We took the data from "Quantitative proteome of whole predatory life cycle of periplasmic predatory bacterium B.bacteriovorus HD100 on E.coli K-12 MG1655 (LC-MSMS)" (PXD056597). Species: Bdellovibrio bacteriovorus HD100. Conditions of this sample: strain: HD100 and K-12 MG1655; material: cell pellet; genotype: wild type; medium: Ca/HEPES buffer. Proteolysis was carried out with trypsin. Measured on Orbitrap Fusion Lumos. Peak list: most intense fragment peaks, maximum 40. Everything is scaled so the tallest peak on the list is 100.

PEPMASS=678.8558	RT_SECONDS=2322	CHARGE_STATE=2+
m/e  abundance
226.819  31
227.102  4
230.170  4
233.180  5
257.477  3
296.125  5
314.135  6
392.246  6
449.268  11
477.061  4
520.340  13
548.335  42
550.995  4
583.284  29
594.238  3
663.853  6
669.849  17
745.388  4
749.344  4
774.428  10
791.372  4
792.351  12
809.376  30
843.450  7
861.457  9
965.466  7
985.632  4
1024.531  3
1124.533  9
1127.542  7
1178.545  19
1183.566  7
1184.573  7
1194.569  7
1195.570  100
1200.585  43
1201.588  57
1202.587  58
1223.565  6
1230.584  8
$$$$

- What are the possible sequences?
  (+304.21)-SGVPESYASR, probability 99%

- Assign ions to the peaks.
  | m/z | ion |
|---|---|
| 583.284 | y(5) |
| 809.376 | y(7) |
| 965.466 | y(9) |
| 392.246 | b(1) |
| 449.268 | b(2) |
| 548.335 | b(3) |
| 774.428 | b(5) |
| 861.457 | b(6) |
| 1024.531 | b(7) |
| 791.372 | y(7)-18 |
| 792.351 | y(7)-17 |
| 843.450 | b(6)-18 |
| 520.340 | a(3) |
| 669.849 | prec-18(2+) |
| 296.125 | int(PES-18) |
| 314.135 | int(PES) |

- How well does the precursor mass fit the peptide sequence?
  Referenced to the computed m/z of 678.8576, the error is -2.6 ppm.

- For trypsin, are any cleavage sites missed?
  No, none.

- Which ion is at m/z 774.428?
  m/z 774.428 is b(5): the first 5 residues (SGVPE), charge 1+.

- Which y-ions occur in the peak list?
  y5, y7 and y9.